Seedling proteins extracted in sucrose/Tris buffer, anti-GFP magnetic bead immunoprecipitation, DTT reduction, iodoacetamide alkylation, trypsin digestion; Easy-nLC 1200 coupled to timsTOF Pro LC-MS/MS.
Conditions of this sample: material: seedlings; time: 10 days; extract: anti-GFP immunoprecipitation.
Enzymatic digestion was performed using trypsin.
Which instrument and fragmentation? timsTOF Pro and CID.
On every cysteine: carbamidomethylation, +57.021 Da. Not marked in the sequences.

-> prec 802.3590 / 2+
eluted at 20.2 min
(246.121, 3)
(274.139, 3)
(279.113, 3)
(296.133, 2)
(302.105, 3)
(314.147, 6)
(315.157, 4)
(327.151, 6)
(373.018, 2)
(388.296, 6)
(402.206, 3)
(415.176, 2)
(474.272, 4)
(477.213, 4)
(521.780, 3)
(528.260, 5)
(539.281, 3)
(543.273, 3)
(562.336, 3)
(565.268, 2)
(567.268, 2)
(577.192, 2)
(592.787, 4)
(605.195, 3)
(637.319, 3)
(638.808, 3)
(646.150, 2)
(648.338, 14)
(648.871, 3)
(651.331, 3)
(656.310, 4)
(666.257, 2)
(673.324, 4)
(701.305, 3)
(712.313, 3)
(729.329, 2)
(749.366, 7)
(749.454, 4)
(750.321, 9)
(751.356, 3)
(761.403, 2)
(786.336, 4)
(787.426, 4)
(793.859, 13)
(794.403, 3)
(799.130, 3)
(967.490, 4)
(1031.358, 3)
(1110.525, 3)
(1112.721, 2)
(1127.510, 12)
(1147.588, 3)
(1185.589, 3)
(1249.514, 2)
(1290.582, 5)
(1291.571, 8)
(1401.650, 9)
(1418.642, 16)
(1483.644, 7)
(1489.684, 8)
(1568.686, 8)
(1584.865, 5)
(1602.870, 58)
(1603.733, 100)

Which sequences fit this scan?
* NAQYCYDDADLKK (prob. 99%)

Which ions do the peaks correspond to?
388.296  y3
967.490  y8
1127.510  y9
1290.582  y10
1418.642  y11
1489.684  y12
314.147  b3
477.213  b4
701.305  y11-NH3 2+
296.133  b3-H2O
793.859  prec-NH3 2+
1603.733  prec

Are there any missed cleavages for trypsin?
1, after K12.

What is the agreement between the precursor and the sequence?
m/z calculated: 802.3565. Resulting error: +3.1 ppm.

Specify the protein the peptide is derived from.
DNA gyrase subunit B, mitochondrial (GYRBM, Q94BZ7), residues 637 to 649; the same sequence is also encoded elsewhere (other genes: 3).

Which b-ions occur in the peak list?
b3 and b4.